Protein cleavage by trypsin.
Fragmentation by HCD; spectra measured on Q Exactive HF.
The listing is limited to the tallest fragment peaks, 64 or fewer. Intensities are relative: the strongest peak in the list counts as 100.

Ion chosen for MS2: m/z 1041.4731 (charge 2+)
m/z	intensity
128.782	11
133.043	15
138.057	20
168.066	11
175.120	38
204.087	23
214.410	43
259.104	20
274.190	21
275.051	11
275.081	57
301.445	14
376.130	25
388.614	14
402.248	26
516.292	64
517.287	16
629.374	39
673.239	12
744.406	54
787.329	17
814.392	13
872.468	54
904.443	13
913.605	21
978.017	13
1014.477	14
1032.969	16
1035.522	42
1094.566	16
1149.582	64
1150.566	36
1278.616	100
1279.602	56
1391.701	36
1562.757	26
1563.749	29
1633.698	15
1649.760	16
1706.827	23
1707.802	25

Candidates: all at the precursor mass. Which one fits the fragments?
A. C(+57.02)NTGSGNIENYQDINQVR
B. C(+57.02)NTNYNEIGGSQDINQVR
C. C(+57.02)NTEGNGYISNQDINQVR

A: C(+57.02)NTGSGNIENYQDINQVR.

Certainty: 99%
Identified fragments:
a1+ 133.043
y1+ 175.120
int SGN 259.104
y2+ 274.190
b2+ 275.081
b3+ 376.130
y3+ 402.248
y4+ 516.292
y5+ 629.374
b7-H2O+ 673.239
y6+ 744.406
y7+ 872.468
y16++ 904.443
parent-NH3++ 1032.969
y8+ 1035.522
y9+ 1149.582
y10+ 1278.616
y11+ 1391.701
y13+ 1562.757
y13+ M+1 1563.749
y15+ 1706.827